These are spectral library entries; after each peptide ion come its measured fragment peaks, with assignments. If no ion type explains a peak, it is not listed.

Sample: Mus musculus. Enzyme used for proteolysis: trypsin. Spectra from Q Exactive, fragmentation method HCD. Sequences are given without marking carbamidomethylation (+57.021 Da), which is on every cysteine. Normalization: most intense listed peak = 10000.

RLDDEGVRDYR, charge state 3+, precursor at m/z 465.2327
<pre>
157.109: 516 = y1-H2O+
158.093: 898 = y1-NH3+
175.119: 2283 = y1+
229.118: 226 = internal LD
321.155: 536 = y2-NH3+
338.182: 10000 = y2+
385.219: 1396 = b3+
453.209: 544 = y3+
483.219: 547 = b4-NH3+
500.246: 3279 = b4+
592.284: 656 = y4-NH3+
629.290: 594 = b5+
686.305: 844 = b6+
</pre>
Match confidence: very high, 99%

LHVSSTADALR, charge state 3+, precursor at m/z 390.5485
<pre>
157.133: 742 = internal AL-CO
158.092: 1643 = y1-NH3+
159.076: 1506 = internal AD-CO
175.119: 7310 = y1+
185.128: 591 = internal AL
187.072: 1798 = internal AD
209.139: 1025 = internal HV-CO
223.156: 1019 = a2+
237.134: 1554 = internal HV
251.150: 8887 = b2+
258.109: 679 = internal ADA
271.176: 1459 = y2-NH3+
288.203: 3567 = y2+
324.165: 453 = internal HVS
342.213: 536 = y3-NH3+
350.218: 4226 = b3+
359.240: 8486 = y3+
419.240: 779 = b4-H2O+
437.250: 1416 = b4+
456.257: 525 = y4-H2O+
457.244: 560 = y4-NH3+
474.267: 10000 = y4+
506.274: 960 = b5-H2O+
545.304: 3059 = y5+
607.322: 873 = b6-H2O+
</pre>
Match confidence: very high, 99%

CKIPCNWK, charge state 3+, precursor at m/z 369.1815
<pre>
159.092: 5298 = imm(W)
230.095: 968 = internal PC-CO
258.091: 1685 = internal PC
271.122: 2068 = b2-H2O+
272.106: 5342 = b2-NH3+
273.135: 2981 = internal NW-CO
275.081: 1818 = internal CN
289.133: 5034 = b2+
301.128: 926 = internal NW
316.164: 840 = y2-NH3+
333.192: 2625 = y2+
352.663: 668 = y5++
372.134: 1793 = internal PCN
384.206: 1499 = b3-H2O+
385.190: 3718 = b3-NH3+
402.217: 10000 = b3+
430.210: 1378 = y3-NH3+
447.234: 2100 = y3+
590.239: 1388 = y4-NH3+
607.265: 2620 = y4+
704.317: 2141 = y5+
</pre>
Match confidence: very high, 99%